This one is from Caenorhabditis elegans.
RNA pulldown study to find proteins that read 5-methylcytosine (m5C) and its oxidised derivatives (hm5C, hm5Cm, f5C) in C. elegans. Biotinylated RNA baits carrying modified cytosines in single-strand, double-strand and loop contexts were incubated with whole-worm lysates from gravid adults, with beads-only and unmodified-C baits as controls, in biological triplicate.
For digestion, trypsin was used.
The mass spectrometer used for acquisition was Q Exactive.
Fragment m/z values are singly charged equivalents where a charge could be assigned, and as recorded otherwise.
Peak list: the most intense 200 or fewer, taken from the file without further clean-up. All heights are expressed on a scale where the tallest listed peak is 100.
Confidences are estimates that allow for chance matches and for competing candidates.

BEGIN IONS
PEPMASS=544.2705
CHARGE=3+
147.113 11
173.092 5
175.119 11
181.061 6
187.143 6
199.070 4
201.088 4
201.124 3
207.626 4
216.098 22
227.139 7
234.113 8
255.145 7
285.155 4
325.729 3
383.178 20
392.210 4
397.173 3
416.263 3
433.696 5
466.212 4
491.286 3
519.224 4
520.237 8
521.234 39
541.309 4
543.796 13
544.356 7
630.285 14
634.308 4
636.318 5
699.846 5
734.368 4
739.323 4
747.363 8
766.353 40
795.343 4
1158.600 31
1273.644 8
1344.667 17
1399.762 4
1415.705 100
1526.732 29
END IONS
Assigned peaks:
y13 1415.705
y10 1158.600
y14-NH3 1526.732
b2 216.098
y12 1344.667
y1 175.119
y13-NH3++ 699.846
b2-NH3 199.070
int. GNL 285.155
int. LS 201.124
Call: SQAADERGNLSPVMR 0.90
PTMs: none
Molecular formula: C65H111N23O24S
Calculated mass: 1629.7893 Da
Precursor error: +0.2 ppm
Bonds covered: 4 of 14
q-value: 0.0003
Observed mass: 1629.790 Da
Order not shown by the fragments: S1-Q2, A4-D5, E6-M14